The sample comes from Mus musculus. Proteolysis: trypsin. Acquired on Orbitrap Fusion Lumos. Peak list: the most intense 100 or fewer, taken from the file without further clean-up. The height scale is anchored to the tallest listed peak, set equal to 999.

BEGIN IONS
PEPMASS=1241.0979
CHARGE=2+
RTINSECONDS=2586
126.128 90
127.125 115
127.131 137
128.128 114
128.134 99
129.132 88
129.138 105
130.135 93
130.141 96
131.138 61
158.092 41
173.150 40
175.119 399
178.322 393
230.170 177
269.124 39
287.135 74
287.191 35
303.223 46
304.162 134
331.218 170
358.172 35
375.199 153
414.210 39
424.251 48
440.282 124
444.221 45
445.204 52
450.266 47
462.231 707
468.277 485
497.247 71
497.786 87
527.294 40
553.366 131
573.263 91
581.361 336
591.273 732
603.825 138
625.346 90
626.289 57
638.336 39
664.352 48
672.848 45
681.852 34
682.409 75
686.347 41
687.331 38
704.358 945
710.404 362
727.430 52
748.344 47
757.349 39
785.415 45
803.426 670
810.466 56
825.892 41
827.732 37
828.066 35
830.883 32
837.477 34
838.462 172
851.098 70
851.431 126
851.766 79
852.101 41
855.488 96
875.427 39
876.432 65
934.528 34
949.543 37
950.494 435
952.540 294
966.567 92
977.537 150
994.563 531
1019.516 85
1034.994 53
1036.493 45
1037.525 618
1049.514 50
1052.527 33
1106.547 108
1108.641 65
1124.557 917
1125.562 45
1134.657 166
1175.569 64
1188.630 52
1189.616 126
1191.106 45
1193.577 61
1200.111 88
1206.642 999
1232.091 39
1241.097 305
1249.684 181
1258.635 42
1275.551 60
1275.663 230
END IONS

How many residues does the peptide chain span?
Residue count: 19.

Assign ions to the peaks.
175.119 is y1+, 304.162 is y2+, 375.199 is y3+, 462.231 is y4+, 591.273 is y5+, 704.358 is y6+, 803.426 is y7+, 950.494 is y8+, 1037.525 is y9+, 1124.557 is y10+, 1275.551 is y11+, 331.218 is b1+, 468.277 is b2+, 581.361 is b3+, 710.404 is b4+, 838.462 is b5+, 994.563 is b6+, 1206.642 is b8+, 158.092 is y1-NH3+, 287.135 is y2-NH3+, 358.172 is y3-NH3+, 444.221 is y4-H2O+, 445.204 is y4-NH3+, 573.263 is y5-H2O+, 686.347 is y6-H2O+, 687.331 is y6-NH3+, 785.415 is y7-H2O+, 1019.516 is y9-H2O+, 1106.547 is y10-H2O+, 450.266 is b2-H2O+, 977.537 is b6-NH3+, 1188.630 is b8-H2O+, 1189.616 is b8-NH3+, 757.349 is b11-H2O++, 830.883 is b12-H2O++, 303.223 is a1+, 440.282 is a2+, 553.366 is a3+, 682.409 is a4+, 810.466 is a5+, 966.567 is a6+, 1232.091 is prec-H2O++, 1241.097 is prec++, 414.210 is EQR internal, 497.247 is QRPD internal, 527.294 is IEQR internal, 230.170 is tag ion, 126.128 is reporter, 127.125 is reporter, 127.131 is reporter, 128.128 is reporter, 128.134 is reporter, 129.132 is reporter, 129.138 is reporter, 130.135 is reporter, 130.141 is reporter, 131.138 is reporter, 1125.562 is y10+ isotope

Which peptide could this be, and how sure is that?
(+229.16)-THIEQRPDC(+47.98)SSFVIESAER [90%]

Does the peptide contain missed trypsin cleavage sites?
The peptide contains none.

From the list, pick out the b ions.
b1, b2, b3, b4, b5, b6 and b8.